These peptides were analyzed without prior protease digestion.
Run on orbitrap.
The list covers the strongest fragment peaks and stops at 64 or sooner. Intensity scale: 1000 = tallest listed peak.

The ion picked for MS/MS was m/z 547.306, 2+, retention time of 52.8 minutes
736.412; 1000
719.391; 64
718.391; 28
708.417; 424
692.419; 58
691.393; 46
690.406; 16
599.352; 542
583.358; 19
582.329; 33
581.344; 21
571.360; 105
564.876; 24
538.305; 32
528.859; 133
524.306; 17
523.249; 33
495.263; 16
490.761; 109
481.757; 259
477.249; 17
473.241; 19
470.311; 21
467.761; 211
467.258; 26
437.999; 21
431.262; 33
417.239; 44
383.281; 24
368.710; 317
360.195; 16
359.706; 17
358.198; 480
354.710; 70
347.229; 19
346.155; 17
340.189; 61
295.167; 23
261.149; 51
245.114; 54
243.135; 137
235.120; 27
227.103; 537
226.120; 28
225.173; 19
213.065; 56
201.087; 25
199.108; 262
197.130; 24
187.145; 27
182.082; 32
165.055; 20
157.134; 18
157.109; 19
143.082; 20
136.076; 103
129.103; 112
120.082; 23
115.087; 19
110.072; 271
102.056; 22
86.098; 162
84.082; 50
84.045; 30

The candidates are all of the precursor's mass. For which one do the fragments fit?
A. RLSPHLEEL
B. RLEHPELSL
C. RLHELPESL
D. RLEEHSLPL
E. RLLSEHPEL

Pick E, RLLSEHPEL. The b and y ion matches total 3 for A, 1 for B, 1 for C, 1 for D and 10 for E.

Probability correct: 0.99
Peak assignments: 261.149 [y2] | 358.198 [y3] | 495.263 [y4] | 383.281 [b3] | 470.311 [b4] | 599.352 [b5] | 736.412 [b6] | 368.710 [b6^2] | 417.239 [b7^2] | 481.757 [b8^2] | 243.135 [y2-18] | 340.189 [y3-18] | 477.249 [y4-18] | 581.344 [b5-18] | 582.329 [b5-17] | 718.391 [b6-18] | 719.391 [b6-17] | 359.706 [b6-18^2] | 360.195 [b6-17^2] | 473.241 [b8-17^2] | 571.360 [a5] | 708.417 [a6] | 538.305 [parent-18^2] | 199.108 [PE-28 internal] | 227.103 [PE internal] | 235.120 [HP internal] | 84.045 [immonium E-18] | 86.098 [immonium L/I] | 102.056 [immonium E] | 110.072 [immonium H]